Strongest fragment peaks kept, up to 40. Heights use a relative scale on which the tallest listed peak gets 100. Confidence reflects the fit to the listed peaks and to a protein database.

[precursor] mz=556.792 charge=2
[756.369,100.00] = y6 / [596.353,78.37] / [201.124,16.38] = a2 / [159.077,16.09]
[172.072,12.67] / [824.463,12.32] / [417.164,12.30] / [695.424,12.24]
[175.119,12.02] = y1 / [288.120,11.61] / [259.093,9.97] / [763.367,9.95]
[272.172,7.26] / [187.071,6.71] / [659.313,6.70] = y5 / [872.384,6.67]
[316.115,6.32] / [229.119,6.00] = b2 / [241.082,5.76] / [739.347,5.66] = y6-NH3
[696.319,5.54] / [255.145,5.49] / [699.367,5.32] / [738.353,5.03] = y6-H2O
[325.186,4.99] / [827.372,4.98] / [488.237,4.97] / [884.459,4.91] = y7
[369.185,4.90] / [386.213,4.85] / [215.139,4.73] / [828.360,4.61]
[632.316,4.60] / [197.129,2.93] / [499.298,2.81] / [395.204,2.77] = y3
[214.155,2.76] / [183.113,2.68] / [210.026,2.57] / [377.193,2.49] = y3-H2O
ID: DLKPTYGYR
Confidence in the match: 0.99
Modifications: none
Calculated mass: 1111.5662 Da
Share of listed intensity explained: 37%
Backbone bonds with an ion: 5 of 8
Measured neutral mass: 1111.569 Da

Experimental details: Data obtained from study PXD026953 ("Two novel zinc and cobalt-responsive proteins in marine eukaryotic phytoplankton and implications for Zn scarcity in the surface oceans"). Digested with trypsin. Recorded on Q Exactive.